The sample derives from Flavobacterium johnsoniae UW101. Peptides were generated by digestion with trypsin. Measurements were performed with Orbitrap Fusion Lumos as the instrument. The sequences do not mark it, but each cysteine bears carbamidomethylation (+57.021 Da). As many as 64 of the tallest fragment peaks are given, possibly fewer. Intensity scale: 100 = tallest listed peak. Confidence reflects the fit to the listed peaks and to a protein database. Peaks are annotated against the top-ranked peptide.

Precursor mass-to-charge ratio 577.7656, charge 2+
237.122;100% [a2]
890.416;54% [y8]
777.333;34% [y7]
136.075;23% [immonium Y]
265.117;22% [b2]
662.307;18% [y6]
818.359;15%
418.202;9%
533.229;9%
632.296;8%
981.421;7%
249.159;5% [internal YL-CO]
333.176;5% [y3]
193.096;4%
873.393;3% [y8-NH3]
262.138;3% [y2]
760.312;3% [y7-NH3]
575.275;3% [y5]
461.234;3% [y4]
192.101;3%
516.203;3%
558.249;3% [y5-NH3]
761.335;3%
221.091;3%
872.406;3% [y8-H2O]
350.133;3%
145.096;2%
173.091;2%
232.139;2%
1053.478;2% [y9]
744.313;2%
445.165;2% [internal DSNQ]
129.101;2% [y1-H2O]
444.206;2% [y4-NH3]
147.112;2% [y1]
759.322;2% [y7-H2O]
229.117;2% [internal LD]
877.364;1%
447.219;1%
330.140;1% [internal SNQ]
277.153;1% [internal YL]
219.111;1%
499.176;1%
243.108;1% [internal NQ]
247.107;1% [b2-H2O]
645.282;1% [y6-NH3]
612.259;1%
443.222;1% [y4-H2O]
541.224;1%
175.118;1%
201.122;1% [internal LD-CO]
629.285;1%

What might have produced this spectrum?
- TYLDSNQADK [0.99]

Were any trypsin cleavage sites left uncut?
Missed cleavages: none.

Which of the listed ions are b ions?
b2.